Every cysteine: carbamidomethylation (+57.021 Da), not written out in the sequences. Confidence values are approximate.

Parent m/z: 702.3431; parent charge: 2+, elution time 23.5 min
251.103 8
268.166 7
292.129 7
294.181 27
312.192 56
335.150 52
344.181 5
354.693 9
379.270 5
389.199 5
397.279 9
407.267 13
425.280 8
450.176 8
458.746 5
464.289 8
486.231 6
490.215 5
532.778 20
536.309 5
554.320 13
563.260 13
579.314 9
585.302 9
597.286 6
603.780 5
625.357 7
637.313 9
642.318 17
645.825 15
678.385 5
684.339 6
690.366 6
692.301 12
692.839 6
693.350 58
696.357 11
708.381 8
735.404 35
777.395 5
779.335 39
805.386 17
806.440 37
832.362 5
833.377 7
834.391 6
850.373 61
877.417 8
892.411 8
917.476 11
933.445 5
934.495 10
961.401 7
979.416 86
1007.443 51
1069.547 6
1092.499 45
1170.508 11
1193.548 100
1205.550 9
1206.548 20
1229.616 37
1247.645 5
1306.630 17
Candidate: PLTIEASELDCR
Confidence: 99%
Formula: C58H98N16O22S
Mass error: -3.3 ppm
Bonds covered: 10 of 11
Protein: Non-ribosomal peptide synthase/polyketide synthase (MXAN_4299, Q1D4E9)
Location: 2509-2520
Measured neutral mass: 1402.672 Da
Order not shown by the fragments: C11-R12
Peak labels: 335.150 [y(2)], 450.176 [y(3)], 563.260 [y(4)], 692.301 [y(5)], 779.335 [y(6)], 850.373 [y(7)], 979.416 [y(8)], 490.215 [y(8)^2], 1092.499 [y(9)], 1193.548 [y(10)], 1306.630 [y(11)], 312.192 [b(3)], 425.280 [b(4)], 554.320 [b(5)], 625.357 [b(6)], 1069.547 [b(10)], 832.362 [y(7)-18], 961.401 [y(8)-18], 294.181 [b(3)-18], 407.267 [b(4)-18], 536.309 [b(5)-18], 397.279 [a(4)], 344.181 [TIE internal]

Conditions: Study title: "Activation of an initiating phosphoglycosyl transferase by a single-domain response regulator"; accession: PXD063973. The biological source of the sample is Myxococcus xanthus DK 1622. Cells grown exponentially in 1% CTT broth; whole-cell SLS lysis, trypsin digest and DIA, or biotin labelling, streptavidin pull-down and on-bead digest with DDA; nanoLC C18, Orbitrap Exploris 480, HCD. Conditions of this sample: strain: DK1622 background; material: cells. Protein cleavage by trypsin. Tandem mass spectra were obtained on Orbitrap Exploris 480 by means of HCD fragmentation.